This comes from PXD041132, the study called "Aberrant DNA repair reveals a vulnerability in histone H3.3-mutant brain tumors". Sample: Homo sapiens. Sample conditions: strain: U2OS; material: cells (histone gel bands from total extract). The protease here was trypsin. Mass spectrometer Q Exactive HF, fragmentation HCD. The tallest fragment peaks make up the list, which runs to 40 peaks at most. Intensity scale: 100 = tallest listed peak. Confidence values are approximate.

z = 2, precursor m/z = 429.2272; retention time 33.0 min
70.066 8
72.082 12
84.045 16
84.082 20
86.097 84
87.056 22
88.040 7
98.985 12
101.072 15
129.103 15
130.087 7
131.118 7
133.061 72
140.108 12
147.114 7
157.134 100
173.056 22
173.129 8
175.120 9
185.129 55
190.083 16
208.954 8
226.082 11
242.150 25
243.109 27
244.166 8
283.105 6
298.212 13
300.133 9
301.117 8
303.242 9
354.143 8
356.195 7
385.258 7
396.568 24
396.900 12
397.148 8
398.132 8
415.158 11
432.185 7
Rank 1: AILQNQGN
How sure: confident
Mods: none
Elemental formula: C35H60N12O13
Theoretical neutral mass: 856.4403 Da
Matched intensity: 69%
Bond coverage: 5 of 7
Fragment annotation: 84.045 = Q-NH3 immonium, 86.097 = L/I immonium, 87.056 = N immonium, 101.072 = Q immonium, 133.061 = y1, 157.134 = a2, 173.056 = y2-NH3, 185.129 = b2, 190.083 = y2, 242.150 = int(LQ), 243.109 = int(QN), 298.212 = b3, 300.133 = y3-H2O, 301.117 = y3-NH3, 356.195 = int(LQN), 415.158 = y4-NH3, 432.185 = y4